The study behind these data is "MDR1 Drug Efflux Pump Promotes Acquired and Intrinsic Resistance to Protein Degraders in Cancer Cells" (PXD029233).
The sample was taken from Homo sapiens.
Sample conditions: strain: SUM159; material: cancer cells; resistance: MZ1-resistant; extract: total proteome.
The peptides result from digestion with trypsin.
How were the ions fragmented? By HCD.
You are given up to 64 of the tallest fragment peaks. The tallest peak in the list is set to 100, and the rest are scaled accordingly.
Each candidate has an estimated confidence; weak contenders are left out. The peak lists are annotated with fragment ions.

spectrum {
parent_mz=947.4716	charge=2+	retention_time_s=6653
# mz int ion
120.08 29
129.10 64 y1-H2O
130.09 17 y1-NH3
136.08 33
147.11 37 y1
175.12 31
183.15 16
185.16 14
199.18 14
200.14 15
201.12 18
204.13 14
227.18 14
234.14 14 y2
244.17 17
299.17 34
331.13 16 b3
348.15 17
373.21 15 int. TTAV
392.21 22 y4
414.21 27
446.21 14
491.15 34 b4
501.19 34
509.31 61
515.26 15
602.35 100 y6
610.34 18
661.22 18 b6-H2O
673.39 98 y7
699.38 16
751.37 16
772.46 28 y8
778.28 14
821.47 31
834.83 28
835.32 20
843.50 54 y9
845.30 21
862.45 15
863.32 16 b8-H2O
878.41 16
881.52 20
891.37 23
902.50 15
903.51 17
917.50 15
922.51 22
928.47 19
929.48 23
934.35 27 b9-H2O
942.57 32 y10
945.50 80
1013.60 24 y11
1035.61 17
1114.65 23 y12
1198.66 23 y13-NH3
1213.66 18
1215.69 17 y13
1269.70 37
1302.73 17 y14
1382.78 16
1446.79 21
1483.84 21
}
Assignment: [Acetyl]-SSNC[Carbamidomethyl]TSTTAVAVAPLSASK (90%)
Modified residues: acetylation on the N-terminus and carbamidomethylation on C4; Chemical formula: C77H132N22O31S; Precursor error: +7.2 ppm; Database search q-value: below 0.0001; Order not fixed by the main ion series: S1-N3, P14-L15, S16-A17